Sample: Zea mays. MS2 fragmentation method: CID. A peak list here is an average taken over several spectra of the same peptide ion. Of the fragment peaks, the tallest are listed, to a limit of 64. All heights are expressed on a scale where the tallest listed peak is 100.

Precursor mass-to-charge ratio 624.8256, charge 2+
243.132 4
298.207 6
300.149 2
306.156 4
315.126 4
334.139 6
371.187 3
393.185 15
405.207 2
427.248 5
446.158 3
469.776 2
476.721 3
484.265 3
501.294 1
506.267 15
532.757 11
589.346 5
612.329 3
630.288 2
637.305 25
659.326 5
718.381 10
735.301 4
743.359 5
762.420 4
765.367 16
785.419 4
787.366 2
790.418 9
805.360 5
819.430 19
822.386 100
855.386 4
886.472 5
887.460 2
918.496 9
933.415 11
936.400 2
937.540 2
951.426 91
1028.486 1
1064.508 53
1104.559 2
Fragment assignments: y2 at 306.156 | y3 at 393.185 | y4 at 506.267 | y5 at 637.305 | y6 at 765.367 | y7 at 822.386 | y8 at 951.426 | y9 at 1064.508 | y9 2+ at 532.757 | b3 at 298.207 | b4 at 427.248 | b5 at 484.265 | b6 at 612.329 | b7 at 743.359 | y7-NH3 at 805.360 | y8-H2O at 933.415 | int(IE) at 243.132 | int(IEG) at 300.149 | int(EGQ) at 315.126 | int(EGQM) at 446.158
Peptide candidates:
  AIIEGQMLSMR - near certain
Molecular formula: C52H93N15O16S2 | Backbone bonds with an ion: 8 of 10